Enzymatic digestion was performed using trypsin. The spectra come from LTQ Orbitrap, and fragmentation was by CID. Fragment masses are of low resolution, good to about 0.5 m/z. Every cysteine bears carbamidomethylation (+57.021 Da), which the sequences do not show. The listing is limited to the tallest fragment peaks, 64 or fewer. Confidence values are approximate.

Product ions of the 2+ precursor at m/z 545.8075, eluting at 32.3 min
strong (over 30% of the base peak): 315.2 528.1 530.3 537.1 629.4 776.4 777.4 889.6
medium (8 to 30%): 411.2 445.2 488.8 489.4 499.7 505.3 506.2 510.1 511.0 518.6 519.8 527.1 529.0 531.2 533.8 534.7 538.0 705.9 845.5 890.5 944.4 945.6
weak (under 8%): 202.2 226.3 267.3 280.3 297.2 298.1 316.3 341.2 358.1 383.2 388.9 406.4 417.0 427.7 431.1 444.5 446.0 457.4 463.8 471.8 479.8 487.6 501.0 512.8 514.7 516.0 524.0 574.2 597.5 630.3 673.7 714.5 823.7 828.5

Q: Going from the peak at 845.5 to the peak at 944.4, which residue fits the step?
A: A difference of 98.9 is observed; it matches valine (V), residue mass 99.1.

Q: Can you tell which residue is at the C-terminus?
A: Lysine [K].

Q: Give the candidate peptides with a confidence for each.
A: {"NSLFVFHVK": "99%"}

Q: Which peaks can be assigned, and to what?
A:
y3: 383.2
y4: 530.3
y5: 629.4
y6: 776.4
y6++: 388.9
y7: 889.6
y8++: 488.8
b2: 202.2
b3: 315.2
b7: 845.5
b8: 944.4
b3-H2O: 297.2
b3-NH3: 298.1
b7-NH3: 828.5
b4-NH3 or y7++: 445.2
precursor-H2O++: 537.1
y5 isotope: 630.3
y6 isotope: 777.4
y7 isotope: 890.5

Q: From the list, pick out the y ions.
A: y3, y4, y5, y6, y7 and y8.

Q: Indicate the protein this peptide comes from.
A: RNA editing 3' exouridylylase MP99 (Tb10.70.3850, Q38BP2), residues 571 to 579.

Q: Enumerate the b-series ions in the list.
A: b2, b3, b7 and b8.

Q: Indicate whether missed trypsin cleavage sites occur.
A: No missed cleavages.